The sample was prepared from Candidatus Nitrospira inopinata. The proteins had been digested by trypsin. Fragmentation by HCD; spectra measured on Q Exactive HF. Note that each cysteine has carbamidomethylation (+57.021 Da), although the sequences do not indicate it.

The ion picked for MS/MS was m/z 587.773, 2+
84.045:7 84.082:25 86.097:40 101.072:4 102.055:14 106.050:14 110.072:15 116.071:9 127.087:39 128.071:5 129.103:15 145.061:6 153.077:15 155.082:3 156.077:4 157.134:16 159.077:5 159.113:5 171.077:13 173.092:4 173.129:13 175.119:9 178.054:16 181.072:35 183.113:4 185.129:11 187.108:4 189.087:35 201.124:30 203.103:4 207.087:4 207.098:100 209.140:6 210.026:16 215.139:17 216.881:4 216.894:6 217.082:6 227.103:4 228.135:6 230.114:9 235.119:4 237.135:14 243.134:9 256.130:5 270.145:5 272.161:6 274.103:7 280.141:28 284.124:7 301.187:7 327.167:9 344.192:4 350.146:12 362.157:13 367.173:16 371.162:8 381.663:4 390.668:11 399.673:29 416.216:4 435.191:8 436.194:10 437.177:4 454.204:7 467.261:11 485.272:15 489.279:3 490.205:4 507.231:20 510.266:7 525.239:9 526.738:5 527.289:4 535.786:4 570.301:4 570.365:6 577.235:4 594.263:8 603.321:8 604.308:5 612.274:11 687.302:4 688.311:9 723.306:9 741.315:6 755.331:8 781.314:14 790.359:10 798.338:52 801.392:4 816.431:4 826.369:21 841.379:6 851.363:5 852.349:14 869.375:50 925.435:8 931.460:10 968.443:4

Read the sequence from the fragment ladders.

The 2+ precursor at m/z 587.773 corresponds to a neutral mass of 1173.531 Da.

Reading from the N-terminal end, the b series starts at a proton (1.007):
b1 181.072: +180.065 = H with the terminal +43.01
b2 280.141: +99.069 = V
b3 367.173: +87.032 = S
b4 454.204: +87.031 = S
b5 525.239: +71.035 = A
b6 612.274: +87.035 = S
b7 741.315: +129.041 = E
b8 798.338: +57.023 = G
b9 869.375: +71.037 = A
b10 968.443: +99.068 = V
How far from the last b ion to MH+ minus water? 188.09 = a gap that fits S + T (order open)

Combined: (carb)-HVSSASEGAV<188.09>. These steps give only the mass of each gap.

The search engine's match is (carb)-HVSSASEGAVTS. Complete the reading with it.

Gap 188.09 -> TS (188.080)
Its calculated mass is 1173.526 Da, and the precursor gives 1173.531.

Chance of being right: 90%
Annotation:
mz,ion
106.050,y(1)
207.098,y(2)
181.072,b(1)
280.141,b(2)
367.173,b(3)
454.204,b(4)
525.239,b(5)
612.274,b(6)
741.315,b(7)
371.162,b(7)(2+)
798.338,b(8)
399.673,b(8)(2+)
869.375,b(9)
435.191,b(9)(2+)
968.443,b(10)
189.087,y(2)-H2O
416.216,y(5)-H2O
790.359,y(9)-H2O
436.194,b(4)-H2O
507.231,b(5)-H2O
594.263,b(6)-H2O
723.306,b(7)-H2O
362.157,b(7)-H2O(2+)
390.668,b(8)-H2O(2+)
851.363,b(9)-H2O
153.077,a(1)
841.379,a(9)
159.077,int(SA)
159.113,int(VS-CO)
173.129,int(VT-CO)
183.113,int(VT-H2O)
187.108,int(VS)
201.124,int(VT)
217.082,int(SE)
228.135,int(GAV)
272.161,int(AVT)
274.103,int(SEG)
84.045,Imm-E-H2O
102.055,Imm-E
110.072,Imm-H